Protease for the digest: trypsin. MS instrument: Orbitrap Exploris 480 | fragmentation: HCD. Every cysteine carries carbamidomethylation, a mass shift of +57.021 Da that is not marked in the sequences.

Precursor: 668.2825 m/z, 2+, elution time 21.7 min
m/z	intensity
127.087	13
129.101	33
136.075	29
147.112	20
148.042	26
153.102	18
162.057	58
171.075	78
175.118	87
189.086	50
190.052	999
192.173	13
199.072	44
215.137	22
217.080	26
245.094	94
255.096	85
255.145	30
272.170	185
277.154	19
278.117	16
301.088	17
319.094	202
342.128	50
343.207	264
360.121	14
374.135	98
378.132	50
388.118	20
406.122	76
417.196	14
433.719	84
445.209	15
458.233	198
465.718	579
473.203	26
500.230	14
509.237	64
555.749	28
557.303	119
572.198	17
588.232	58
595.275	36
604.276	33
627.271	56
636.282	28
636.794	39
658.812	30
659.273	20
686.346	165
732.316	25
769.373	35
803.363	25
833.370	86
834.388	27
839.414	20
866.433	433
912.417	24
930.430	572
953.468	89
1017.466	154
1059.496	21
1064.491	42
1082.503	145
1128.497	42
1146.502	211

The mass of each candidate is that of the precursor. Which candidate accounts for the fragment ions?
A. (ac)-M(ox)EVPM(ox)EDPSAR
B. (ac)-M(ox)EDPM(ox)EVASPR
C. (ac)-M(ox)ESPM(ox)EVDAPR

Choose C, (ac)-M(ox)ESPM(ox)EVDAPR. Matched fragment ions of the b and y series: 6 for A, 7 for B and 16 for C.

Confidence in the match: confident, 99%
Identified fragments: b1 (190.05), y8²⁺ (465.72), y8 (930.43), y8-CH4SO (866.43), y3 (343.21), y10 (1146.50), b2 (319.09), y4 (458.23), y2 (272.17), y6 (686.35), y9 (1017.47), y10-CH4SO (1082.50), y5 (557.30), internal PM(ox)E (374.14), internal PM(ox) (245.09), y9-CH4SO (953.47), y1 (175.12), y7 (833.37), b2-CH4SO (255.10), y8-CH4SO²⁺ (433.72), b3 (406.12), y9²⁺ (509.24), internal PM(ox)EVD (588.23), a1 (162.06), internal ES-CO (189.09), b3-CH4SO (342.13), a3 (378.13), internal ES-H2O (199.07), y10-H2O (1128.50), y2-NH3 (255.15), parent-CH4SO²⁺ (636.28), internal ES (217.08), internal PM(ox)EV (473.20), y8-H2O (912.42), parent-H2O²⁺ (659.27), b3-H2O (388.12), y7²⁺ (417.20), y9-H2O²⁺ (500.23)